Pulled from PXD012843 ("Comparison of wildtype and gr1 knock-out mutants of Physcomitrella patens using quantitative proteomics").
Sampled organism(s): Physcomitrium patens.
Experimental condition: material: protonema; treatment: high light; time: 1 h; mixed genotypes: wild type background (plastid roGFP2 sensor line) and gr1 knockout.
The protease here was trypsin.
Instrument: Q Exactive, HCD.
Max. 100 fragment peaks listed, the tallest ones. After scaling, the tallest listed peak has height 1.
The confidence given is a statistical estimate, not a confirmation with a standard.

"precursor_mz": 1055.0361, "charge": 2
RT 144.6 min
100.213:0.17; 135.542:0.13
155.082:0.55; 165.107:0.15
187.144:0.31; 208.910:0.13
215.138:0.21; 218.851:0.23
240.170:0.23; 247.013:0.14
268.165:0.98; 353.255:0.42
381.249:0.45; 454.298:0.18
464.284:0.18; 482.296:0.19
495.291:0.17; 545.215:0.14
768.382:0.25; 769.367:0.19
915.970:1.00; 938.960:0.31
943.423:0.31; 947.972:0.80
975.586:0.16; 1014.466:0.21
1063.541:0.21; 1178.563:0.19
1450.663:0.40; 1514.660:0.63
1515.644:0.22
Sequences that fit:
* TLPGLIGGSADLASSNM[Oxidation]TLM[Oxidation]K (0.90)
Modifications: oxidation on M17 and oxidation on M20; Formula: C88H153N23O32S2; Theoretical neutral mass: 2108.0493 Da; Matched intensity: 63%; Bonds covered: 6 of 20; Observed mass: 2108.058 Da
Identified fragments: 187.144 = a2, 215.138 = b2, 268.165 = int. LPG, 381.249 = int. LPGL, 464.284 = b5-H2O, 482.296 = b5, 495.291 = int. PGLIGG, 769.367 = y6, 915.970 = y19-CH4SO(2+), 938.960 = y19-H2O(2+), 943.423 = y8, 947.972 = y19(2+), 1014.466 = y9, 1063.541 = y10-CH4SO, 1514.660 = y15